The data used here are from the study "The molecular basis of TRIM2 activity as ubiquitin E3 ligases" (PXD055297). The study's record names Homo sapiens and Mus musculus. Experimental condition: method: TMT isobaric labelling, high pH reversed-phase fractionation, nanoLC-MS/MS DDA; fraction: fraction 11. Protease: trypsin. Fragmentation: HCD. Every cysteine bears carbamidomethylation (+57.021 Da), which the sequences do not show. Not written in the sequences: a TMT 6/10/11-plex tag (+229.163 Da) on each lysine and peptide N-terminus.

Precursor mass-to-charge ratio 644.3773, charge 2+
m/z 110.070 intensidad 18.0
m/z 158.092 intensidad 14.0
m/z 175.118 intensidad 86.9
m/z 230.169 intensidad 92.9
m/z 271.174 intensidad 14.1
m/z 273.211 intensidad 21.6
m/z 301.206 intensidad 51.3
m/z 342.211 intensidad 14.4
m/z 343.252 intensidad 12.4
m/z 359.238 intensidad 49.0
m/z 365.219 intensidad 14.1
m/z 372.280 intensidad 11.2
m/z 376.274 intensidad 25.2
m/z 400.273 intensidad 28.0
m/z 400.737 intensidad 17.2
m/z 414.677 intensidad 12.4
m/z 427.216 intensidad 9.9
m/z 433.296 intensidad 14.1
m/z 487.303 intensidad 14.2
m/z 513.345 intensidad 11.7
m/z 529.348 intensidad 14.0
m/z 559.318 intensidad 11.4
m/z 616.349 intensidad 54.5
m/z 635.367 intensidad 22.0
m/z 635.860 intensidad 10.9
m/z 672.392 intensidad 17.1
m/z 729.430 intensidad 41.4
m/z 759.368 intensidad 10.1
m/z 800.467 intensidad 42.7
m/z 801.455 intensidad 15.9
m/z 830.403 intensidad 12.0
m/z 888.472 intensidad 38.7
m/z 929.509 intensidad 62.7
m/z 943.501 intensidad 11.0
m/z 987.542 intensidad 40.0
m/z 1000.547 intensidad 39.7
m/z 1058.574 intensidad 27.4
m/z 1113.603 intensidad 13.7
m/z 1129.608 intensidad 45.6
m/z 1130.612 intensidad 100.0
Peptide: AVSELAEALR, 0.99
Mods: only the fixed ones; Molecular formula: C53[13C]4H99N14[15N]O18; Mass error: +0.3 ppm; Intensity explained: 65%; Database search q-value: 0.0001; Observed mass: 1286.740 Da; Residues the ladder does not order: none
Fragment matches:
m/z 110.070 intensidad 18.0 "n/a"
m/z 158.092 intensidad 14.0 "y1-NH3"
m/z 175.118 intensidad 86.9 "y1"
m/z 230.169 intensidad 92.9 "whole tag"
m/z 271.174 intensidad 14.1 "y2-NH3"
m/z 273.211 intensidad 21.6 "a1"
m/z 301.206 intensidad 51.3 "b1"
m/z 342.211 intensidad 14.4 "y3-NH3"
m/z 343.252 intensidad 12.4 "n/a"
m/z 359.238 intensidad 49.0 "y3"
m/z 365.219 intensidad 14.1 "n/a"
m/z 372.280 intensidad 11.2 "a2"
m/z 376.274 intensidad 25.2 "n/a"
m/z 400.273 intensidad 28.0 "b2"
m/z 400.737 intensidad 17.2 "n/a"
m/z 414.677 intensidad 12.4 "n/a"
m/z 427.216 intensidad 9.9 "n/a"
m/z 433.296 intensidad 14.1 "n/a"
m/z 487.303 intensidad 14.2 "b3"
m/z 513.345 intensidad 11.7 "n/a"
m/z 529.348 intensidad 14.0 "n/a"
m/z 559.318 intensidad 11.4 "y5"
m/z 616.349 intensidad 54.5 "b4"
m/z 635.367 intensidad 22.0 "precursor-H2O^2"
m/z 635.860 intensidad 10.9 "precursor-NH3^2"
m/z 672.392 intensidad 17.1 "n/a"
m/z 729.430 intensidad 41.4 "b5"
m/z 759.368 intensidad 10.1 "n/a"
m/z 800.467 intensidad 42.7 "b6"
m/z 801.455 intensidad 15.9 "n/a"
m/z 830.403 intensidad 12.0 "n/a"
m/z 888.472 intensidad 38.7 "y8"
m/z 929.509 intensidad 62.7 "b7"
m/z 943.501 intensidad 11.0 "n/a"
m/z 987.542 intensidad 40.0 "y9"
m/z 1000.547 intensidad 39.7 "b8"
m/z 1058.574 intensidad 27.4 "n/a"
m/z 1113.603 intensidad 13.7 "n/a"
m/z 1129.608 intensidad 45.6 "n/a"
m/z 1130.612 intensidad 100.0 "n/a"